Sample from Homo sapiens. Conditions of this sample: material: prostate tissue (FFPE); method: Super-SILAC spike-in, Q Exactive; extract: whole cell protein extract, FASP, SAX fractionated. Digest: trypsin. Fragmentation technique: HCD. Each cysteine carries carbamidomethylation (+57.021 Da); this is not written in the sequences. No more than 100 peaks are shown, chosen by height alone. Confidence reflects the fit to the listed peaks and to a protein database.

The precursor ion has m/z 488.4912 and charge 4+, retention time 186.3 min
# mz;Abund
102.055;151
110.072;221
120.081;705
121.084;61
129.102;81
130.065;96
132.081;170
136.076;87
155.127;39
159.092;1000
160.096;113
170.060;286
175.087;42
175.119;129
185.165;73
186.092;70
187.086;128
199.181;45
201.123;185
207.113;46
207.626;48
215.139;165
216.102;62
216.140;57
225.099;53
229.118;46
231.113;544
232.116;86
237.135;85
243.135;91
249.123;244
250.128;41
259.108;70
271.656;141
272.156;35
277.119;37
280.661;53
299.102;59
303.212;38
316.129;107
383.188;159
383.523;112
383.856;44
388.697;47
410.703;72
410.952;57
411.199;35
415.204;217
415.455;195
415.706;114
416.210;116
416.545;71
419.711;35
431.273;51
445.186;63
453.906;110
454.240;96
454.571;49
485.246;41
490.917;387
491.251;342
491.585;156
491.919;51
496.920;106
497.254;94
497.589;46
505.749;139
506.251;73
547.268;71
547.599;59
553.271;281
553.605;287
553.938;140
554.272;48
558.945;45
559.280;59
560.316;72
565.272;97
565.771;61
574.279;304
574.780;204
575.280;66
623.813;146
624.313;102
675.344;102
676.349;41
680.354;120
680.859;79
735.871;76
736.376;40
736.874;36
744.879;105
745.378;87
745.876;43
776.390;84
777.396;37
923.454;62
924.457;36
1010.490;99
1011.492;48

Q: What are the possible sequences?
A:
- EFWEIVHSFTDEQKR (near certain, 99%)

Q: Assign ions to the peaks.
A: 102.055: a1, 110.072: immonium H, 120.081: immonium F, 121.084: immonium F isotope, 159.092: immonium W, 160.096: immonium W isotope, 175.119: y1, 207.626: y3-NH3++, 215.139: int. EI-CO, 216.140: int. EI-CO isotope, 225.099: int. HS, 237.135: int. VH, 243.135: int. EI, 249.123: a2, 250.128: a2 isotope, 259.108: b2-H2O, 271.656: y4-H2O++, 272.156: y4-H2O++ isotope, 277.119: b2, 280.661: y4++, 303.212: y2, 316.129: int. WE, 383.188: y9+++, 383.523: y9+++ isotope, 383.856: y9+++ 2nd isotope, 388.697: y6++, 431.273: y3, 445.186: b3-H2O, 453.906: y11+++, 454.240: y11+++ isotope, 454.571: y11+++ 2nd isotope, 496.920: y12+++, 497.254: y12+++ isotope, 497.589: y12+++ 2nd isotope, 505.749: y8++, 506.251: y8++ isotope, 558.945: y13+++, 559.280: y13+++ isotope, 560.316: y4, 565.272: y9-H2O++, 565.771: y9-H2O++ isotope, 574.279: y9++, 574.780: y9++ isotope, 575.280: y9++ 2nd isotope, 623.813: y10++, 624.313: y10++ isotope, 675.344: y5, 676.349: y5 isotope, 680.354: y11++, 680.859: y11++ isotope, 735.871: y12-H2O++, 736.376: y12-H2O++ isotope, 736.874: y12-H2O++ 2nd isotope, 744.879: y12++, 745.378: y12++ isotope, 745.876: y12++ 2nd isotope, 776.390: y6, 777.396: y6 isotope, 923.454: y7, 924.457: y7 isotope, 1010.490: y8, 1011.492: y8 isotope

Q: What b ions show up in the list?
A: b2.

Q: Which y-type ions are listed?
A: y1, y2, y3, y4, y5, y6, y7, y8, y9, y10, y11, y12 and y13.

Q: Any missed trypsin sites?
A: Cleavage did not occur after K14; the total is 1.